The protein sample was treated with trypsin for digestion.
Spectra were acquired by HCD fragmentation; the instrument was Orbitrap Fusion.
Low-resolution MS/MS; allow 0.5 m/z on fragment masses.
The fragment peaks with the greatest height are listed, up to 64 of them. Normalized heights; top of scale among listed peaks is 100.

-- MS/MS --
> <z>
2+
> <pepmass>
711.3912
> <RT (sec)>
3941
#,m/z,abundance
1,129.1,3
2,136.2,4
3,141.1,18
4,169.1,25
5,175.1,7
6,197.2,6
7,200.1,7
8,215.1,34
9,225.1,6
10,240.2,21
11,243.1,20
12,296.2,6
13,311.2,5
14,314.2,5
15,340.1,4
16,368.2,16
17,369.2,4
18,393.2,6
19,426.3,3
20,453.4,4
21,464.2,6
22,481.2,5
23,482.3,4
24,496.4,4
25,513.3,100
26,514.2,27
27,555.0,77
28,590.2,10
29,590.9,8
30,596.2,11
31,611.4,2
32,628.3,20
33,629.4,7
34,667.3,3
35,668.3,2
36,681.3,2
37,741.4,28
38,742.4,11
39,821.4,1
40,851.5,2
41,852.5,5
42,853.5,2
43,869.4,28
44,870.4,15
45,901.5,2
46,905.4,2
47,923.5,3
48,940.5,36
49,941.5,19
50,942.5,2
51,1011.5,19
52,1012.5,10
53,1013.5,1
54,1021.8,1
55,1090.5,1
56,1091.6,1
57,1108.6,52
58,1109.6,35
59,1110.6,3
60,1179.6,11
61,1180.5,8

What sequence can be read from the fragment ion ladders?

A precursor at m/z 711.3912 with charge 2+ means a neutral mass of 1420.768 Da.

From the C-terminus, the y series, with water plus one proton (19.018) as its origin:
y1 175.1: +156.1 = R
y ion 513.3: +338.2 = an unresolved gap
y ion 628.3: +115.0 = D
y ion 741.4: +113.1 = L/I
y ion 869.4: +128.0 = K/Q
y ion 940.5: +71.1 = A
y ion 1011.5: +71.0 = A
y ion 1108.6: +97.1 = P
y ion 1179.6: +71.0 = A
Final y -> MH+: 242.2 = possibly E + L/I, or K/Q + N (order not shown)

With a proton (1.007) as the starting point, the b ladder from the N-terminus reads:
b2 243.1: +242.1 = possibly E + L/I, or K/Q + N (order not shown)
b3 314.2: +71.1 = A
b5 482.3: +168.1 = possibly A + P (order not shown)
b7 681.3: +199.0 = possibly A + K/Q (order not shown)

Reading, N- to C-terminus: [242.1]APAA(K/Q)LD[338.2]R (unresolved stretches are given as masses). Any L could be I.

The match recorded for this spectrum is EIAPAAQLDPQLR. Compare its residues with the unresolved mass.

Gap 242.1 -> EI (242.127)
Gap 338.2 -> PQL (338.195)
The peptide's calculated mass is 1420.767 Da.

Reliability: 0.99
Ions assigned: y1 (175.1), y4 (513.3), y5 (628.3), y6 (741.4), y7 (869.4), y8 (940.5), y9 (1011.5), y10 (1108.6), y10 2+ (555.0), y11 (1179.6), y11 2+ (590.2), b2 (243.1), b3 (314.2), b5 (482.3), b7 (681.3), y4-NH3 (496.4), y7-H2O (851.5), y7-NH3 (852.5), y7-H2O 2+ (426.3), y8-NH3 (923.5), y10-H2O (1090.5), b2-H2O (225.1), b3-H2O (296.2), b4-H2O (393.2), b5-H2O (464.2), a2 (215.1), y4 M+1 (514.2), y5 M+1 (629.4), y6 M+1 (742.4), y7-NH3 M+1 (853.5), y7 M+1 (870.4), y8 M+1 (941.5), y9 M+1 (1012.5), y10 M+1 (1109.6), y11 M+1 (1180.5)